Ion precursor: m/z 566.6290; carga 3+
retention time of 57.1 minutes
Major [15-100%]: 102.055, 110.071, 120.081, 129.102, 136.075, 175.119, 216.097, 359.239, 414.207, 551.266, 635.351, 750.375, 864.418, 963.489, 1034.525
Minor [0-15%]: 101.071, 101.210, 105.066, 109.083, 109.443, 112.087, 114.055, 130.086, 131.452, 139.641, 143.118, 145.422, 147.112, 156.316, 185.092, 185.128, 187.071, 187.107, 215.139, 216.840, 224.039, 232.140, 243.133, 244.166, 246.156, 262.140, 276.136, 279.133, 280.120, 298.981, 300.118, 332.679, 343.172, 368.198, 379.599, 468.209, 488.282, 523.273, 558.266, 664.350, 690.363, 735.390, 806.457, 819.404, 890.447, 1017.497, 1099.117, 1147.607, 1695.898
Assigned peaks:
551.27 b5
110.07 imm H
864.42 y7
963.49 y8
635.35 y5
1034.53 y9
414.21 b4
175.12 y1
120.08 imm F
359.24 y3
102.06 imm E
750.38 y6
523.27 a5
215.14 int. EL-CO
332.68 b6^2
276.14 b5^2
1147.61 y10
368.20 b7^2
735.39 b7
343.17 b3
664.35 b6
246.16 y2
488.28 y4
112.09 imm R-NH3
187.07 int. GE
1017.50 y9-NH3
185.13 int. LA
243.13 int. EL
Top hit: RGEAHLAVNDFELAR
Probability: 99%
PTMs: none
Formula: C73H116N24O23
Monoisotopic mass: 1696.8645 Da
Precursor mass error: +0.4 ppm
Explained intensity: 68%

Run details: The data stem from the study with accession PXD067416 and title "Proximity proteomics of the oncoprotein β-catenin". Species: Homo sapiens. Transfected 293T cells were labelled with biotin, lysed in RIPA buffer, and biotinylated proteins were captured on streptavidin beads and digested on-bead with trypsin. Peptides were run on nano-LC C18 (60 min) with Orbitrap Velos Pro data-dependent CID. Recorded for this sample: strain: HEK293T; material: cells, streptavidin pull-down of biotinylated proteins; treatment: biotin; dose: 500 µM biotin; time: 3 h biotin labelling; medium: DMEM with 10% fetal bovine serum. The proteins were cleaved with trypsin. Mass spectrometer LTQ Orbitrap Velos, fragmentation HCD.